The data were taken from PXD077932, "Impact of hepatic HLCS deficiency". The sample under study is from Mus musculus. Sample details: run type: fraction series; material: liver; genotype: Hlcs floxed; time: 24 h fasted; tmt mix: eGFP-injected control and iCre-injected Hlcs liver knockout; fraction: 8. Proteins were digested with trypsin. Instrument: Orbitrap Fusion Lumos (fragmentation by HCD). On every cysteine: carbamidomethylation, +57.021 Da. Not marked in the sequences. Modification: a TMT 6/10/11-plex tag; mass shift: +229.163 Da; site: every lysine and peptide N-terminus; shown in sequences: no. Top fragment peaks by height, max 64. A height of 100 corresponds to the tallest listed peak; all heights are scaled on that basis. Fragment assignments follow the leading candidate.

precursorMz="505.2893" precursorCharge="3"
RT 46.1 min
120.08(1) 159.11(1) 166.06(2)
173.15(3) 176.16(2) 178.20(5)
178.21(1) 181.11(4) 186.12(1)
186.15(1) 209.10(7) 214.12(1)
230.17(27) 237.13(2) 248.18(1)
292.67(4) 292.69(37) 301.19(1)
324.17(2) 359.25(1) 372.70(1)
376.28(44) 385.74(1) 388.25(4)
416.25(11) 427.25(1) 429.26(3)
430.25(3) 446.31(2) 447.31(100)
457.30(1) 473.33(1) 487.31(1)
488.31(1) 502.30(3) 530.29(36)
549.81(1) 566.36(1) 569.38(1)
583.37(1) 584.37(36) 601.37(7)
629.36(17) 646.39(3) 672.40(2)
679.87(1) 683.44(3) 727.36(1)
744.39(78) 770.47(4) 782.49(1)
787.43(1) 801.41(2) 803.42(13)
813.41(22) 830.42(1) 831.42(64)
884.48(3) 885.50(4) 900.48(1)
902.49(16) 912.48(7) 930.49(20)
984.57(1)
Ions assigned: 181.11 -> HA-CO internal; 186.12 -> NV-CO internal; 209.10 -> HA internal; 214.12 -> NV internal; 230.17 -> intact tag; 237.13 -> VH internal; 292.69 -> y3 2+; 324.17 -> SVH internal; 359.25 -> y1-NH3; 376.28 -> y1; 385.74 -> y5 2+; 388.25 -> a1; 416.25 -> b1; 447.31 -> y2; 502.30 -> a2; 530.29 -> b2; 549.81 -> y8 2+; 566.36 -> y3-H2O; 584.37 -> y3; 601.37 -> a3; 629.36 -> b3; 683.44 -> y4; 727.36 -> b4-NH3; 744.39 -> b4; 770.47 -> y5; 803.42 -> a5; 813.41 -> b5-H2O; 831.42 -> b5; 885.50 -> y6; 902.49 -> a6; 912.48 -> b6-H2O; 930.49 -> b6; 984.57 -> y7
Top hit: WNVDSVHAK
Estimated probability: 0.99
Modifications: only the fixed ones
Formula: C63[13C]8H110N16[15N]2O18
Mass error: +0.4 ppm
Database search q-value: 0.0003
Protein match: Alpha-parvin (Parva, Q9EPC1)
Protein's organism: Mus musculus
Measured neutral mass: 1512.846 Da
Residues whose order the peaks leave open: none